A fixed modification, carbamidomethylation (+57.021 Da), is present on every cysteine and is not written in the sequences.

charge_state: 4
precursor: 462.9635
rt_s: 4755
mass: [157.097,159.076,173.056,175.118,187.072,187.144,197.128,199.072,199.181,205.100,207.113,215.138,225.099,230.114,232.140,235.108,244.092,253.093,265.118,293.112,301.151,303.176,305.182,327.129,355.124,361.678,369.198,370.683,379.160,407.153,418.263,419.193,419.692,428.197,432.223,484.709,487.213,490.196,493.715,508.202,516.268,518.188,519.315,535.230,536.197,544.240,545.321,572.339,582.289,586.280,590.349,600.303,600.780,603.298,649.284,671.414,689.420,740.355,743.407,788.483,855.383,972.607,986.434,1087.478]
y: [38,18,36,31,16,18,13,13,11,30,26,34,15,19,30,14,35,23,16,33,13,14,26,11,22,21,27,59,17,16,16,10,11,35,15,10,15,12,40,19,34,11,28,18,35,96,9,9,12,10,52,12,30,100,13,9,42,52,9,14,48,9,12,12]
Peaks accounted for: 173.06 (b2), 175.12 (y1), 187.14 (internal IT-CO), 197.13 (internal IT-H2O), 207.11 (internal AY-CO), 215.14 (internal IT), 225.10 (internal HS), 232.14 (y2), 235.11 (internal AY), 244.09 (b3), 253.09 (internal DH), 265.12 (internal YE-CO), 293.11 (internal YE), 361.68 (y6-H2O²⁺), 369.20 (y3), 370.68 (y6²⁺), 379.16 (a4), 407.15 (b4), 419.19 (y7-H2O²⁺), 428.20 (y7²⁺), 484.71 (y8-H2O²⁺), 493.72 (y8²⁺), 508.20 (a5), 516.27 (y4), 518.19 (b5-H2O), 535.23 (y9-H2O²⁺), 536.20 (b5), 544.24 (y9²⁺), 600.78 (y10²⁺), 603.30 (y5), 649.28 (b6), 740.36 (y6), 855.38 (y7), 1087.48 (y9)
Plausible peptides:
* N[+0.9840]GAYEIITMDHSFHGR (98%)
Share of listed intensity explained: 66%; Measured neutral mass: 1847.825 Da

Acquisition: The sample was obtained from Cupriavidus metallidurans CH34. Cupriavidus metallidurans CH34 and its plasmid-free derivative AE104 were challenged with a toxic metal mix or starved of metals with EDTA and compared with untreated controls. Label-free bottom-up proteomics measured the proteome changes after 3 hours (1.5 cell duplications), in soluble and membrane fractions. Peptides were generated by digestion with trypsin. Setup: Orbitrap Exploris 480, HCD.